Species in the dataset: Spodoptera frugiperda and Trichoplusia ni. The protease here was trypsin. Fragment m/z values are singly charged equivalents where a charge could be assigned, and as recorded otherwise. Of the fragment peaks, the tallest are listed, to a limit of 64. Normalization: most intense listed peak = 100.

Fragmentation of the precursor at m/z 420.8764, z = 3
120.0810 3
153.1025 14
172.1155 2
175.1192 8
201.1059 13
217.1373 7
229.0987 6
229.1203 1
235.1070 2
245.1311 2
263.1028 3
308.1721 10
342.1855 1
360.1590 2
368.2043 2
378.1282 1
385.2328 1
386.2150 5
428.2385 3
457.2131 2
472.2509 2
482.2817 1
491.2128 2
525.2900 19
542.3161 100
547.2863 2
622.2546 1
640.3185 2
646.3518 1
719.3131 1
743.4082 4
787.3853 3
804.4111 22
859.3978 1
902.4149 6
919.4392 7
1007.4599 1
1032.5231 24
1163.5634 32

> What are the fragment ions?
175.1192 y1 +R, 542.3161 y4 +PNR, 804.4111 y6 +FD, 919.4392 y7 +D, 1032.5231 y8 +L, 1163.5634 y9 +M, 229.0987 b2 +PM, 342.1855 b3 +L, 457.2131 b4 +D, 719.3131 b6 +FD, 428.2385 y3-17, 525.2900 y4-17, 640.3185 y5-17, 787.3853 y6-17, 902.4149 y7-17, 201.1059 a2, 217.1373 internal-ML-28, 229.1203 internal-LD, 235.1070 internal-DF-28, 245.1311 internal-ML, 263.1028 internal-DF, 360.1590 internal-MLD, 368.2043 internal-PNR, 378.1282 internal-DFD, 491.2128 internal-LDFD, 120.0810 F immonium

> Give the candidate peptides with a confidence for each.
PMLDFDPNRR
Assignment confidence: confident
Also possible: none close

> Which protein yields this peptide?
non-specific serine/threonine protein kinase (LOC118272441, A0A2H1WXW3, Spodoptera frugiperda), residues 571 to 580 (other genes whose proteins hold it: 1).

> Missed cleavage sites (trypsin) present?
Total missed: 1 (after R9).

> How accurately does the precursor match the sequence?
Error -0.6 ppm vs. calculated m/z 420.8766.

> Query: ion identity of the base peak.
That's y4 at m/z 542.3161, in other words the last 4 residues (PNRR), charge 1+.